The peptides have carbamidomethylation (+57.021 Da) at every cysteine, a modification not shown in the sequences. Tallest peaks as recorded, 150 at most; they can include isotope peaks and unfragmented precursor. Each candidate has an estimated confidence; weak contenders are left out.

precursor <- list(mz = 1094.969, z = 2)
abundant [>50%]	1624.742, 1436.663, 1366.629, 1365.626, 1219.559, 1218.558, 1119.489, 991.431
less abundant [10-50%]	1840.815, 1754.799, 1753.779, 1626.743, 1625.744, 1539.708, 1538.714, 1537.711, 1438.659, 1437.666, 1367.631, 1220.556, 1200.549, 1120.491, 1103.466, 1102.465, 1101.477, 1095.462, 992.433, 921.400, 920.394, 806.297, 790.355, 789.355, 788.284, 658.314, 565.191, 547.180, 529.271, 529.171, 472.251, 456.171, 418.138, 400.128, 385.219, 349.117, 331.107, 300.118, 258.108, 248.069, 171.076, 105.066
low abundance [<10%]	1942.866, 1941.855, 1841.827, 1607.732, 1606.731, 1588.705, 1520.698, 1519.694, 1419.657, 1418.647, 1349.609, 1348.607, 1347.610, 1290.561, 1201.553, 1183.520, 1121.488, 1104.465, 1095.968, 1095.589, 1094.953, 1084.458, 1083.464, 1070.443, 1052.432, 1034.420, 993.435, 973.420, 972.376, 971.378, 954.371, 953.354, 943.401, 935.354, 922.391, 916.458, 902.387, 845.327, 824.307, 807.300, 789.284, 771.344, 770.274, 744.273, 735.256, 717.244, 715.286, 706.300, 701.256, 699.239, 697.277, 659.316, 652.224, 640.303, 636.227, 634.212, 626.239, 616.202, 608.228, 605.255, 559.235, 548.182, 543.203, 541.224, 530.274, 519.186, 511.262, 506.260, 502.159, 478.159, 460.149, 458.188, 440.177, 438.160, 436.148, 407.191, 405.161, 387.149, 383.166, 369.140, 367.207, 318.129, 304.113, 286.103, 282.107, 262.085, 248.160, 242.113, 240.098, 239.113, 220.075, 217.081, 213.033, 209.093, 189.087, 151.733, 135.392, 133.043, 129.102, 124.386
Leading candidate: SCTSESTAFVQAMMEGSHTK, almost certain
Mods: only the fixed ones | Chemical formula: C88H141N25O34S3 | Theoretical neutral mass: 2187.9235 Da | Bonds covered: 17 of 19 | From protein: Carnitine O-palmitoyltransferase 1, muscle isoform (CPT1B, Q92523) | Species: Homo sapiens | Neutral mass: 2187.923 Da
Fragment assignments:
m/z 248.160: y2
m/z 385.219: y3
m/z 472.251: y4
m/z 529.271: y5
m/z 658.314: y6
m/z 789.355: y7
m/z 920.394: y8
m/z 991.431: y9
m/z 1119.489: y10
m/z 1218.558: y11
m/z 1365.626: y12
m/z 1436.663: y13
m/z 1537.711: y14
m/z 1624.742: y15
m/z 1753.779: y16
m/z 1840.815: y17
m/z 1941.855: y18
m/z 248.069: b2
m/z 349.117: b3
m/z 436.148: b4
m/z 565.191: b5
m/z 652.224: b6
m/z 824.307: b8
m/z 971.378: b9
m/z 1070.443: b10
m/z 129.102: y1-18
m/z 367.207: y3-18
m/z 511.262: y5-18
m/z 640.303: y6-18
m/z 771.344: y7-18
m/z 902.387: y8-18
m/z 973.420: y9-18
m/z 1101.477: y10-18
m/z 1102.465: y10-17
m/z 1200.549: y11-18
m/z 1347.610: y12-18
m/z 1418.647: y13-18
m/z 1519.694: y14-18
m/z 1606.731: y15-18
m/z 331.107: b3-18
m/z 418.138: b4-18
m/z 547.180: b5-18
m/z 634.212: b6-18
m/z 735.256: b7-18
m/z 806.297: b8-18
m/z 1052.432: b10-18
m/z 220.075: a2
m/z 171.076: internal TS-18
m/z 189.087: internal TS
m/z 217.081: internal SE
m/z 239.113: internal HT
m/z 262.085: internal CT
m/z 286.103: internal SES-18
m/z 300.118: internal TSE-18
m/z 304.113: internal SES
m/z 318.129: internal TSE
m/z 383.166: internal GSHT
m/z 405.161: internal TSES
m/z 407.191: internal STAF
m/z 478.159: internal CTSE
m/z 133.043: Imm-C(cam)
m/z 530.274: y5 M+1
m/z 548.182: b5-18 M+1
m/z 659.316: y6 M+1
m/z 790.355: y7 M+1
m/z 807.300: b8-18 M+1
m/z 921.400: y8 M+1
m/z 972.376: b9 M+1
m/z 992.433: y9 M+1
m/z 993.435: y9 M+2
m/z 1103.466: y10-17 M+1
m/z 1104.465: y10-17 M+2
m/z 1120.491: y10 M+1
m/z 1121.488: y10 M+2
m/z 1201.553: y11-18 M+1
m/z 1219.559: y11 M+1
m/z 1220.556: y11 M+2
m/z 1348.607: y12-18 M+1
m/z 1349.609: y12-18 M+2
m/z 1366.629: y12 M+1
m/z 1367.631: y12 M+2
m/z 1419.657: y13-18 M+1
m/z 1437.666: y13 M+1
m/z 1438.659: y13 M+2
m/z 1520.698: y14-18 M+1
m/z 1538.714: y14 M+1
m/z 1539.708: y14 M+2
m/z 1607.732: y15-18 M+1
m/z 1625.744: y15 M+1
m/z 1626.743: y15 M+2
m/z 1841.827: y17 M+1
m/z 1942.866: y18 M+1

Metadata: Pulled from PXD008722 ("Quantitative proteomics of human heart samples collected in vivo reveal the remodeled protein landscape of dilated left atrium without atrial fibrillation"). Sampled organism(s): Homo sapiens. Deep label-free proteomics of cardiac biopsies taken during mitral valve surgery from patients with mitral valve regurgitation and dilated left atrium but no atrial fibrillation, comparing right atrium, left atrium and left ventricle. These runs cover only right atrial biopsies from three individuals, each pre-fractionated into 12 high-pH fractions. Sample conditions: material: right atrium biopsy; clinical group: mitral valve regurgitation; fraction: 9. enzyme=trypsin. Which instrument and fragmentation? Q Exactive and HCD.